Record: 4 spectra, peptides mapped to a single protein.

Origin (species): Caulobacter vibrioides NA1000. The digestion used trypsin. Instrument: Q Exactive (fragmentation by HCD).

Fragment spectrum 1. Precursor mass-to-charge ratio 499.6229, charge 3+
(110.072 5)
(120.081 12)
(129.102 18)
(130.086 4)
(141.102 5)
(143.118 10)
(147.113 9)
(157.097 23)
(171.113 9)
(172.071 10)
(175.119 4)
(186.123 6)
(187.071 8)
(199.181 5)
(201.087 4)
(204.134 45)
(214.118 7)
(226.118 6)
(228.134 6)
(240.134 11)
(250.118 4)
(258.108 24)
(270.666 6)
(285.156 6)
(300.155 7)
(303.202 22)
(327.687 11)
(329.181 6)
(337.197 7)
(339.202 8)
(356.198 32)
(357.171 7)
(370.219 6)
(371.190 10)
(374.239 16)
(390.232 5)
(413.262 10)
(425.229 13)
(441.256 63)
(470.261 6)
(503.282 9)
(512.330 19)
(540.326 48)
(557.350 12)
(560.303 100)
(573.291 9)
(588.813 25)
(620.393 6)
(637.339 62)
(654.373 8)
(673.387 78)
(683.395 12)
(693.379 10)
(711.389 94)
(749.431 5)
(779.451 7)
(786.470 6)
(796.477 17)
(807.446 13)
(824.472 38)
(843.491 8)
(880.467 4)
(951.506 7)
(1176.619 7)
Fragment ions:
mz,ion
147.113,y1 +K
204.134,y2 +G
303.202,y3 +V
374.239,y4 +A
503.282,y5 +E
560.303,y6 +G
673.387,y7 +L
337.197,y7²⁺
786.470,y8 +L
843.491,y9 +G
370.219,b4
441.256,b5 +A
540.326,b6 +V
270.666,b6²⁺
654.373,b7 +N
327.687,b7²⁺
711.389,b8 +G
356.198,b8²⁺
824.472,b9 +L
129.102,y1-H2O
130.086,y1-NH3
186.123,y2-H2O
637.339,b7-NH3
693.379,b8-H2O
807.446,b9-NH3
413.262,a5
512.330,a6
683.395,a8
796.477,a9
143.118,internal AV-CO
157.097,internal GV
171.113,internal AV
172.071,internal NG
187.071,internal GE
201.087,internal EA
214.118,internal VN
228.134,internal VGA
258.108,internal GEA
285.156,internal AVN
300.155,internal LGE
371.190,internal LGEA
Candidate: RGVGAVNGLLGEAVGK [0.99]

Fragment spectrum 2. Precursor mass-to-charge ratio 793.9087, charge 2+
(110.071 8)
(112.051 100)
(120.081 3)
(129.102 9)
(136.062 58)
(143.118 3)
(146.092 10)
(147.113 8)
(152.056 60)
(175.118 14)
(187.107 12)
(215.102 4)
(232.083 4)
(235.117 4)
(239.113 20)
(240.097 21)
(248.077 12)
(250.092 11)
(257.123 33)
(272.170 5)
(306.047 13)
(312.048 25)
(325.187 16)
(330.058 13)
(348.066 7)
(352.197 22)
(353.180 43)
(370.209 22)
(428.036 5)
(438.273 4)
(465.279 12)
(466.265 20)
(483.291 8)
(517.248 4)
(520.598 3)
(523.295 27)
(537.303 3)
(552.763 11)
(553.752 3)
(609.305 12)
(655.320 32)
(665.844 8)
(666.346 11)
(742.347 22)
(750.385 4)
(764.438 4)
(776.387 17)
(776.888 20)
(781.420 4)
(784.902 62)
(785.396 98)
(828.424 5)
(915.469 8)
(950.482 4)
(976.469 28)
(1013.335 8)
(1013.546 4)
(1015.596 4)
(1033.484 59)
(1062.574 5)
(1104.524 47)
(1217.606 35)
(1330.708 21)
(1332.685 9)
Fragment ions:
mz,ion
175.118,y1 +R
655.320,y5
742.347,y6 +S
976.469,y8 +PH
1033.484,y9 +G
517.248,y9²⁺
1104.524,y10 +A
552.763,y10²⁺
1217.606,y11 +I
609.305,y11²⁺
1330.708,y12 +I
665.844,y12²⁺
257.123,b2 +QQ
370.209,b3 +I
483.291,b4 +I
239.113,b2-H2O
240.097,b2-NH3
352.197,b3-H2O
353.180,b3-NH3
465.279,b4-H2O
466.265,b4-NH3
537.303,b5-NH3
828.424,b8-NH3
915.469,b9-NH3
784.902,prec-H2O²⁺
785.396,prec-NH3²⁺
235.117,internal PH
110.071,immonium H
666.346,y12²⁺ iso1
Candidate: QQIIAGPHSPGYYR [0.99]

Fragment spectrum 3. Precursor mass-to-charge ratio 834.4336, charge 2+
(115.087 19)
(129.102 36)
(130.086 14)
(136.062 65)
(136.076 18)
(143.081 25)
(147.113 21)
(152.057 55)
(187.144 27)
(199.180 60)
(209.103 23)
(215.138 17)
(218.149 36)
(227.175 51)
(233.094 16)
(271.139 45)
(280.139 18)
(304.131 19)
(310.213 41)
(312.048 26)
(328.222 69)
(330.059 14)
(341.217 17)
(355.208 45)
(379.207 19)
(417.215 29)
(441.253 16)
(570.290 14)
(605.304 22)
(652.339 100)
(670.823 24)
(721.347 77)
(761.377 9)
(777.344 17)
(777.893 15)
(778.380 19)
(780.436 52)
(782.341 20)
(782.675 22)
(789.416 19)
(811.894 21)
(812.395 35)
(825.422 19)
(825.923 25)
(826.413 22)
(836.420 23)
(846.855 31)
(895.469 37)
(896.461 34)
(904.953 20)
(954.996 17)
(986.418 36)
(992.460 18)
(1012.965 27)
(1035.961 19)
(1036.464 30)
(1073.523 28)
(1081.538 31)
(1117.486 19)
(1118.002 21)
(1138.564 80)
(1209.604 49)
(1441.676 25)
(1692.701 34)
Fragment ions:
mz,ion
147.113,y1 +K
218.149,y2 +A
355.208,y3 +H
652.339,y6 +PAE
780.436,y7 +K
895.469,y8 +D
1081.538,y9 +W
1138.564,y10 +G
1209.604,y11 +A
605.304,y11²⁺
670.823,y12²⁺ +M
1441.676,y13 +T
721.347,y13²⁺
777.893,y14²⁺ +L
227.175,b2 +LL
328.222,b3 +T
761.377,b14²⁺
129.102,y1-H2O
130.086,y1-NH3
310.213,b3-H2O
441.253,b4-H2O
199.180,a2
825.422,prec-H2O²⁺
825.923,prec-NH3²⁺
187.144,internal LT-CO
209.103,internal HA
215.138,internal LT
233.094,internal TM
304.131,internal TMA
417.215,internal LTMA
Candidate: LLTMAGWDKPAEHAK [0.99]

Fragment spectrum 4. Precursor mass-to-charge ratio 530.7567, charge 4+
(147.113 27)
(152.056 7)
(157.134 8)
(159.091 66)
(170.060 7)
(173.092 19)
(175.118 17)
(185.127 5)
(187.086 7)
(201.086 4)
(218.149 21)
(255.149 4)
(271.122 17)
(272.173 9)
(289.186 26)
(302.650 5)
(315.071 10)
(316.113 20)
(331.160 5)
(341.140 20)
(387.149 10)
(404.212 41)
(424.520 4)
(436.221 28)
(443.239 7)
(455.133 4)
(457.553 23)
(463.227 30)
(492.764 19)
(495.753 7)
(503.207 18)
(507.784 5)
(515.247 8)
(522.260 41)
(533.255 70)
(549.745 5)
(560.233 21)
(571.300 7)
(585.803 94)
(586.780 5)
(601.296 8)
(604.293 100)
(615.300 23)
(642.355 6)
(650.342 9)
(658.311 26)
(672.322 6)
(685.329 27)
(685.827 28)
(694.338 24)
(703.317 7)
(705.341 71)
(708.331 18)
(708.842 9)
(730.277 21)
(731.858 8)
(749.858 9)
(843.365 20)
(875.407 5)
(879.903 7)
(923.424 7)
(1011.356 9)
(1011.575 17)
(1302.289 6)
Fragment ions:
mz,ion
147.113,y1 +K
218.149,y2 +A
289.186,y3 +A
404.212,y4 +D
533.255,y5 +E
604.293,y6 +A
302.650,y6²⁺
705.341,y7 +T
331.160,b3 +KSD
503.207,b5 +GD
560.233,b6 +G
522.260,b10²⁺
615.300,b11²⁺ +W
708.331,b12²⁺ +W
515.247,y5-H2O
749.858,b13-H2O²⁺
173.092,internal TA
201.086,internal AE
316.113,internal AED
387.149,internal AEDA
571.300,internal LRDW
159.091,immonium W
Candidate: KSDGDGVLRDWWTAEDAAK [0.99]

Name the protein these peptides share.
Zinc metalloprotease (CCNA_03619, A0A0H3CCN8).

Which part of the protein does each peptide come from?
LLTMAGWDKPAEHAK (238-252), RGVGAVNGLLGEAVGK (377-392), KSDGDGVLRDWWTAEDAAK (555-573), QQIIAGPHSPGYYR (659-672).

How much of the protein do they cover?
9% coverage, from 64 of 706 residues.